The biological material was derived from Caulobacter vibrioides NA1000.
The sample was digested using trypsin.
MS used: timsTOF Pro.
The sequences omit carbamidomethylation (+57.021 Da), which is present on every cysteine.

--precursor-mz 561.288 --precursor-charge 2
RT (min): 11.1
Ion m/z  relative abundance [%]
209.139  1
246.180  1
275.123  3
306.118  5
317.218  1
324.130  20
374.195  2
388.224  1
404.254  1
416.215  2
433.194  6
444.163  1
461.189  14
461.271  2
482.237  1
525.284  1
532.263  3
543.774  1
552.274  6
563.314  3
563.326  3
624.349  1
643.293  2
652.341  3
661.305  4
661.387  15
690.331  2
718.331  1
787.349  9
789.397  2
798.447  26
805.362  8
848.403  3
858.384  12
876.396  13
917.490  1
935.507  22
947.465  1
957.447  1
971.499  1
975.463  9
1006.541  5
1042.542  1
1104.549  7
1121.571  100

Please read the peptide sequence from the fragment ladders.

The precursor sits at m/z 561.288 with charge 2+, so the neutral mass is 1120.561 Da.

y series, C-terminal residue first, counted from water plus a proton (19.018):
y2 246.180: +227.162 = a gap consistent with K + V
y3 317.218: +71.038 = A
y4 404.254: +87.036 = S
y5 461.271: +57.017 = G
y7 661.387: +200.116 = a gap consistent with L/I + S, or T + V
y8 798.447: +137.060 = H
y9 935.507: +137.060 = H
y10 1006.541: +71.034 = A
From the last y ion to the intact peptide (MH+): 115.03 = D

The b-ion series, read from the N-terminus, with a start of 1.007 (one proton):
b 324.130: +323.123 = a gap consistent with H + W
b 461.189: +137.059 = H
b 661.305: +200.116 = a gap consistent with L/I + S, or T + V
b 718.331: +57.026 = G
b 805.362: +87.031 = S
b 876.396: +71.034 = A
b 975.463: +99.067 = V
(MH+ - H2O) less the final b ion: 128.10 = K

So far the sequence reads DAHH(200.116 Da)GSAVK, with masses in place of the unread parts.

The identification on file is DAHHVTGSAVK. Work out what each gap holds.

- VT: calculated 200.116, observed 200.116
Peptide mass: 1120.563 Da (calculated).

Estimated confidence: near certain
Fragment assignments: y2 = 246.180, int. HH = 275.123, b3-18 = 306.118, y3 = 317.218, b3 = 324.130, int. HHV = 374.195, y4 = 404.254, a4 = 433.194, b4 = 461.189, y5 = 461.271, b6-18 = 643.293, b6 = 661.305, y7 = 661.387, a7 = 690.331, b7 = 718.331, b8-18 = 787.349, y8 = 798.447, b8 = 805.362, a9 = 848.403, b9-18 = 858.384, b9 = 876.396, y9-18 = 917.490, y9 = 935.507, a10 = 947.465, b10-18 = 957.447, b10 = 975.463, y10 = 1006.541, precursor = 1121.571